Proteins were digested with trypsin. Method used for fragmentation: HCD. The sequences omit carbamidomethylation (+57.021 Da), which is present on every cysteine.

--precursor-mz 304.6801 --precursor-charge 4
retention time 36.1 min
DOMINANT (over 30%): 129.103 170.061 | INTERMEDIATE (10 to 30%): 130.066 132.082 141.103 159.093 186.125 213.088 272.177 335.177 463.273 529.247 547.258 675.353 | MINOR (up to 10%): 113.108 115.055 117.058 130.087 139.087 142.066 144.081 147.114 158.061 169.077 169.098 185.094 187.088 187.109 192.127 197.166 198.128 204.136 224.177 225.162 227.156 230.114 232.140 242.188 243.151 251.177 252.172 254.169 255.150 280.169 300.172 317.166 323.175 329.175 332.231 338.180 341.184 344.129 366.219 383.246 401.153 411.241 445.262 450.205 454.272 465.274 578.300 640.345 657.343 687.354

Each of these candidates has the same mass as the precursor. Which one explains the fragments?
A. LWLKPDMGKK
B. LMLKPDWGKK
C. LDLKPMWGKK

Candidate A. In terms of matched b and y ions, the counts are 8 for A, 3 for B and 2 for C.

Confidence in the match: probable, 95%
Ions assigned: y1-18 (129.10); y1-17 (130.09); y1 (147.11); W immonium (159.09); y4(2+) (232.14); a2 (272.18); b2 (300.17); internal MGK (317.17); y6-18(2+) (329.18); y3 (332.23); y6(2+) (338.18); internal KPD (341.18); internal PDM (344.13); internal PDMG (401.15); y4-18 (445.26); internal LKPD (454.27); y4 (463.27); internal PDMGK (529.25); y5 (578.30); y6-18 (657.34); y6 (675.35)